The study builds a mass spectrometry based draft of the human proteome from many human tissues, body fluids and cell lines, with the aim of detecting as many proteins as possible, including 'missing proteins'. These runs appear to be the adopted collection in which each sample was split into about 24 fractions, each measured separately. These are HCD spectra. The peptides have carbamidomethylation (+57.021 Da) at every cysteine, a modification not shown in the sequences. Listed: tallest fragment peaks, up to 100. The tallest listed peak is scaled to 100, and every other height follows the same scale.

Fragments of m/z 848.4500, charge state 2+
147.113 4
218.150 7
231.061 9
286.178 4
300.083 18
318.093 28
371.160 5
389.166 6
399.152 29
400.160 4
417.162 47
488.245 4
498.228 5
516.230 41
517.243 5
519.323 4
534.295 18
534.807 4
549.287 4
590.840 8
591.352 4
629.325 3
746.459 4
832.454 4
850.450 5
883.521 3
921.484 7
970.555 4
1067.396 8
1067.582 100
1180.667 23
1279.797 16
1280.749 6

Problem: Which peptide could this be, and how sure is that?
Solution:
- DDSVVIPSHQVSTLAK (confident)

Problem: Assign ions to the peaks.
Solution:
y_1: 147.113
y_2: 218.150
y_10: 1067.582
y_10^2+: 534.295
y_11: 1180.667
y_11^2+: 590.840
b_2: 231.061
b_3: 318.093
b_4: 417.162
b_5: 516.230
b_3-H2O: 300.083
b_4-H2O: 399.152
a_4: 389.166
internal SVV: 286.178

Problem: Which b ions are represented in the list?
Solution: b2, b3, b4 and b5.

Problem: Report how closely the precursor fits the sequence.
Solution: The error is +0.9 ppm relative to the theoretical m/z of 848.4492.

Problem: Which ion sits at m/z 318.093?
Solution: You are looking at b_3 at m/z 318.093, which corresponds to the first 3 residues (DDS), charge 1+.

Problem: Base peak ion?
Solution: mz=1067.582; ion=y_10; description=the last 10 residues (PSHQVSTLAK), charge 1+